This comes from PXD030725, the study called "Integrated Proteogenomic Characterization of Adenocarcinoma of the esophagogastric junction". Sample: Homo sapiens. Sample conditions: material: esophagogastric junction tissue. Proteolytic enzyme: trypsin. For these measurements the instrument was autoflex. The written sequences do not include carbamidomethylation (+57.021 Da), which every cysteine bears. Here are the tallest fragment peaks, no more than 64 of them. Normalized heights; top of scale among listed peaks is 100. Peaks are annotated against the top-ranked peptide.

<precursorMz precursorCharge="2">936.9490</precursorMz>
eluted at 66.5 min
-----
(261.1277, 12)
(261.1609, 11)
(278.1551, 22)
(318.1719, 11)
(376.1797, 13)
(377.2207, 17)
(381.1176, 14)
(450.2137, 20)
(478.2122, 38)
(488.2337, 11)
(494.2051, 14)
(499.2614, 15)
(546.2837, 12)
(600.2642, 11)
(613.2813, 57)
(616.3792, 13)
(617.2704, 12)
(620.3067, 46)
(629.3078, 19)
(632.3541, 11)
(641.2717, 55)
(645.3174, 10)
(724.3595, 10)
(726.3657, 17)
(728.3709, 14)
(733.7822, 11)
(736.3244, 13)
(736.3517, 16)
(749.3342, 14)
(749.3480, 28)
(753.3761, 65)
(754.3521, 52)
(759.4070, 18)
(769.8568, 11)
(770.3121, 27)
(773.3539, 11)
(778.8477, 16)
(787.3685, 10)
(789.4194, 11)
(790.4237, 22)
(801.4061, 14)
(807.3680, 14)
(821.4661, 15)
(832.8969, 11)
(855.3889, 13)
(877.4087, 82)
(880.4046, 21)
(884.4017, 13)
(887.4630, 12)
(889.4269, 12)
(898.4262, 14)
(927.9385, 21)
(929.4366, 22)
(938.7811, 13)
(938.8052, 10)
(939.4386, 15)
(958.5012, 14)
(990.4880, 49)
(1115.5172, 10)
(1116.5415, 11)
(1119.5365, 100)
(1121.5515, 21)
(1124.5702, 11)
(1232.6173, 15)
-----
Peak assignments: 261.13 -> y(2)-NH3 | 261.16 -> b(2) | 278.16 -> y(2) | 377.22 -> y(3) | 450.21 -> a(4) | 478.21 -> b(4) | 494.21 -> int GCYI | 613.28 -> a(5) | 620.31 -> y(5) | 641.27 -> b(5) | 726.37 -> a(6) | 736.35 -> b(6)-H2O | 749.35 -> y(6) | 754.35 -> b(6) | 877.41 -> y(7) | 880.40 -> y(14)++ | 927.94 -> precursor-H2O++ | 990.49 -> y(8) | 1119.54 -> y(9) | 1232.62 -> y(10)
Top candidate: LFGCYIELQENEVMK, near certain
Theoretical neutral mass: 1871.8798 Da; Explained intensity: 52%; Cleavages seen: 11 of 14; Protein: Protein mono-ADP-ribosyltransferase PARP14 (PARP14, Q460N5); Protein's organism: Homo sapiens; Measured neutral mass: 1871.883 Da; Residues the ladder does not order: G3-C4, N11-E12, M14-K15
Likely co-fragmented peptide: DLFVANVQSFPPAPEDK, 2+, precursor 937.47. Ions: 488.23 -> y(4) | 753.38 -> y(7) | 759.41 -> b(7) | 887.46 -> b(8)